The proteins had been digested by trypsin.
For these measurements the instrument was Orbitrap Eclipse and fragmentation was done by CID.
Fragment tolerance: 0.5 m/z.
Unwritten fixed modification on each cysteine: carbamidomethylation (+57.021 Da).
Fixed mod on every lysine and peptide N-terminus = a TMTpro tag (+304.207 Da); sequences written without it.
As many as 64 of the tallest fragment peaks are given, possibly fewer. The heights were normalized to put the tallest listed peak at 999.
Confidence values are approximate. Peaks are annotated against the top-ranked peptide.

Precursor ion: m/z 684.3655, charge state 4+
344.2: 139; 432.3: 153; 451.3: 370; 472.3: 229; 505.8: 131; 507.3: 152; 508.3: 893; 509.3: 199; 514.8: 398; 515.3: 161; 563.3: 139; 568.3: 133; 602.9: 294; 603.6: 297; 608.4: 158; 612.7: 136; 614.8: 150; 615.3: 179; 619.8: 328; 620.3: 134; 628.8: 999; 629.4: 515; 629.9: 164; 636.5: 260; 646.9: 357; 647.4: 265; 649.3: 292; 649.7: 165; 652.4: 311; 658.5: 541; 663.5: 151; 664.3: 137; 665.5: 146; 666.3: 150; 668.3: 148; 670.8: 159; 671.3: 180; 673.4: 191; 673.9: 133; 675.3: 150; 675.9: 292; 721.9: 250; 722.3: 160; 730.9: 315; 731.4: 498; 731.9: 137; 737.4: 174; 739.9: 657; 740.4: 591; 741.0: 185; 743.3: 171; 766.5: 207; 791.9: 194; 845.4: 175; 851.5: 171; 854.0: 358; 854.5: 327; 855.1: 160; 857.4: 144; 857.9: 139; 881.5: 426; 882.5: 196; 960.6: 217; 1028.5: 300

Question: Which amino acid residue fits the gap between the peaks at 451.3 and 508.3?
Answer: The gap amounts to 57.0; the matching residue is glycine (G) at residue mass 57.0.

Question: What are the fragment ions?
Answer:
| m/z | ion |
|---|---|
| 451.3 | y1+ |
| 507.3 | b2+ |
| 508.3 | y2+ |
| 509.3 | y2+ M+1 |
| 603.6 | y9++ |
| 608.4 | b3+ |
| 636.5 | y3+ |
| 646.9 | y10++ |
| 721.9 | b11++ |
| 737.4 | y4+ |
| 739.9 | y12++ |
| 766.5 | b5+ |
| 851.5 | y5+ |
| 854.0 | y14++ |
| 857.4 | b14++ |
| 881.5 | b6+ |
| 882.5 | b6+ M+1 |
| 1028.5 | b7+ |

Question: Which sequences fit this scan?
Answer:
1) TTTGTDFDLDASAIAVNTQGK (confident, 99%)